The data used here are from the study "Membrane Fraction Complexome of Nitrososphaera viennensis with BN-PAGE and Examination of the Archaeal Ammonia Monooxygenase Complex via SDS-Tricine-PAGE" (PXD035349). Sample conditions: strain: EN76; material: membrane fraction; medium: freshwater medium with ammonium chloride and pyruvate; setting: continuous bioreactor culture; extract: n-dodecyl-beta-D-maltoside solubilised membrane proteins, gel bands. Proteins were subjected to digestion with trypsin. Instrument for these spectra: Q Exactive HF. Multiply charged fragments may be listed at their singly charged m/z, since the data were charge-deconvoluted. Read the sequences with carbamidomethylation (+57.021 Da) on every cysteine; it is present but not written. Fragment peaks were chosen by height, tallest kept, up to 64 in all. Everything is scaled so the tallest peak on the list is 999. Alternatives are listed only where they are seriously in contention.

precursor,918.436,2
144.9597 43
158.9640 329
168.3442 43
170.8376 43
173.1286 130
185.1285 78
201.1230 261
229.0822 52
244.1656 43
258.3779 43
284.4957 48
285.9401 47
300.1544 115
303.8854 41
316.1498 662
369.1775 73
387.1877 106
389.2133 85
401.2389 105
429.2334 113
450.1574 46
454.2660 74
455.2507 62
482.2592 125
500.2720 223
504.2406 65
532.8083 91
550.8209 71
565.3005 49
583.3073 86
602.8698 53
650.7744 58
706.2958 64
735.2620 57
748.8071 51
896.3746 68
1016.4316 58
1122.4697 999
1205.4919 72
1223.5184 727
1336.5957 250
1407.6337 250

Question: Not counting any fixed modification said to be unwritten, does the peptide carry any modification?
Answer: Yes, it is modified: oxidation to kynurenine on W10.

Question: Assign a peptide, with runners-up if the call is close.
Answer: SLDIAITPEW[Trp->Kynurenin]SDDGNAK [90%]

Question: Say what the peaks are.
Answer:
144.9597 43 [none]
158.9640 329 [none]
168.3442 43 [none]
170.8376 43 [none]
173.1286 130 [a2]
185.1285 78 [int. IA]
201.1230 261 [b2]
229.0822 52 [none]
244.1656 43 [none]
258.3779 43 [none]
284.4957 48 [none]
285.9401 47 [none]
300.1544 115 [int. DIA]
303.8854 41 [none]
316.1498 662 [b3]
369.1775 73 [none]
387.1877 106 [none]
389.2133 85 [y4]
401.2389 105 [a4]
429.2334 113 [b4]
450.1574 46 [none]
454.2660 74 [none]
455.2507 62 [none]
482.2592 125 [b5-H2O]
500.2720 223 [b5]
504.2406 65 [y5]
532.8083 91 [none]
550.8209 71 [none]
565.3005 49 [none]
583.3073 86 [none]
602.8698 53 [none]
650.7744 58 [none]
706.2958 64 [y7]
735.2620 57 [none]
748.8071 51 [none]
896.3746 68 [y8]
1016.4316 58 [none]
1122.4697 999 [y10]
1205.4919 72 [y11-H2O]
1223.5184 727 [y11]
1336.5957 250 [y12]
1407.6337 250 [y13]

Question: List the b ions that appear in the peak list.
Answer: b2, b3, b4 and b5.

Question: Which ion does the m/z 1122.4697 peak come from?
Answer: The peak at m/z 1122.4697 is y10: the last 10 residues (PEWSDDGNAK), charge 1+.